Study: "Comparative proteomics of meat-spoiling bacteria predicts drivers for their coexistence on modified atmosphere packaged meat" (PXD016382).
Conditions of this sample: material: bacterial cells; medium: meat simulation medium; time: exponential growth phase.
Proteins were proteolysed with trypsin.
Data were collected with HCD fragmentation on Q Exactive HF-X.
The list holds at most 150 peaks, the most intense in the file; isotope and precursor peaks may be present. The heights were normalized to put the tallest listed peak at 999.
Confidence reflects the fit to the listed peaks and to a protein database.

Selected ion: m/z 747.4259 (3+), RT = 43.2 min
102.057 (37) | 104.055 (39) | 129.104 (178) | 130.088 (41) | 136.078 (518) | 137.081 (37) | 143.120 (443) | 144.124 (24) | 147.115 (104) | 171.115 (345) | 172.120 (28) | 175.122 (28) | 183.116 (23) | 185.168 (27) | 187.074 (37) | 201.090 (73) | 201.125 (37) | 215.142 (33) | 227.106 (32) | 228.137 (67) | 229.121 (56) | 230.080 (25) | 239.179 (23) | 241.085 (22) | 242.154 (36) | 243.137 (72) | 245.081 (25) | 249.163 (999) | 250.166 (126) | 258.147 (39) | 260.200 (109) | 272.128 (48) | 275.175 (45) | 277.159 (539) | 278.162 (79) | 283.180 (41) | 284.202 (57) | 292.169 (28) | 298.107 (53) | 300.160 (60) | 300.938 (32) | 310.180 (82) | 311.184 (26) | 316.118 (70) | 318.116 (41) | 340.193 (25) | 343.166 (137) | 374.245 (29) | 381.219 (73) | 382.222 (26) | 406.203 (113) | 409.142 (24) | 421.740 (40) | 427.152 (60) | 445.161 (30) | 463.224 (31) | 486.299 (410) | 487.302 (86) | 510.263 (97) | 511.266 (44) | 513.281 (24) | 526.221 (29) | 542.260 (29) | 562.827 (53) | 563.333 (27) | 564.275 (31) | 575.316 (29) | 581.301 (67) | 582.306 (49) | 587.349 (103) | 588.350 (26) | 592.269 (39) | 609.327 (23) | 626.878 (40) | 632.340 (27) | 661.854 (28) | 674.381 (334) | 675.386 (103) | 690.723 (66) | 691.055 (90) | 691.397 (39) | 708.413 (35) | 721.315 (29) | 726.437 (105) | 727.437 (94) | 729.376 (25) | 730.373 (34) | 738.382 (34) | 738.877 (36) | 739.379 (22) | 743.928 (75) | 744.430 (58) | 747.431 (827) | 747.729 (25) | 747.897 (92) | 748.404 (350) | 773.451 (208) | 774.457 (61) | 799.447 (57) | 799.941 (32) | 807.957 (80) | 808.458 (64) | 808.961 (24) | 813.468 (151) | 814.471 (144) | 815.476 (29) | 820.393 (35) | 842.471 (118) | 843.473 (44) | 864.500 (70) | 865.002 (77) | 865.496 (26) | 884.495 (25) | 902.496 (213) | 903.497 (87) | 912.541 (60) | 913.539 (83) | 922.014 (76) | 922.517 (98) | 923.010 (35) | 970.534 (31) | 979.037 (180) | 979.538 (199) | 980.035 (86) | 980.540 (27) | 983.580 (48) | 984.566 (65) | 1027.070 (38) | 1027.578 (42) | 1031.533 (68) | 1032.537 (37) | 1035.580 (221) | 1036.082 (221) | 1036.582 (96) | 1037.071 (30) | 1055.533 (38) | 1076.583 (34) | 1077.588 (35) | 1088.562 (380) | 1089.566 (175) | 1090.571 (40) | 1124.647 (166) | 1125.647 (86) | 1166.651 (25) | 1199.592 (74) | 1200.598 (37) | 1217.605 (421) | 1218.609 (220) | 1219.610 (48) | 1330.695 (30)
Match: AVLNDLQAYKPGKPIEEVQK 99%
Molecular formula: C101H166N26O31; Intensity explained: 34%
Assigned peaks: immonium E (102.057), y1-H2O (129.104), y1-NH3 (130.088), immonium Y (136.078), immonium Y iso1 (137.081), a2 (143.120), a2 iso1 (144.124), y1 (147.115), b2 (171.115), b2 iso1 (172.120), y2-NH3 (258.147), y2 (275.175), int(KPG) (283.180), b3 (284.202), int(PIE) (340.193), int(LND) (343.166), y3 (374.245), b4-NH3 (381.219), b4-NH3 iso1 (382.222), y7²⁺ (421.740), y10²⁺ (562.827), y10²⁺ iso1 (563.333), b6-NH3 (609.327), y11²⁺ (626.878), y5 (632.340), y18³⁺ (690.723), y18³⁺ iso1 (691.055), y12²⁺ (708.413), y13²⁺ (743.928), y13²⁺ iso1 (744.430), y14-NH3²⁺ (799.447), y14-NH3²⁺ iso1 (799.941), y14²⁺ (807.957), y14²⁺ iso1 (808.458), y14²⁺ iso2 (808.961), y7 (842.471), y7 iso1 (843.473), y15²⁺ (864.500), y15²⁺ iso1 (865.002), y15²⁺ iso2 (865.496), y16²⁺ (922.014), y16²⁺ iso1 (922.517), y17²⁺ (979.037), y17²⁺ iso1 (979.538), y17²⁺ iso2 (980.035), y17²⁺ iso3 (980.540), y18-NH3²⁺ (1027.070), y18-NH3²⁺ iso1 (1027.578), y18²⁺ (1035.580), y18²⁺ iso1 (1036.082), y18²⁺ iso2 (1036.582), y10 (1124.647), y10 iso1 (1125.647)
Probable second peptide in the scan: YLEGEEVSTPELK, charge 2, m/z 747.38; its peaks: y2 (260.200), b2 (277.159), b3 (406.203), b4 (463.224), y4 (486.299), y5 (587.349), b5 (592.269), y6 (674.381), b6 (721.315), y7 (773.451), y8 (902.496), y9 (1031.533), y10 (1088.562), y11 (1217.605), y12 (1330.695)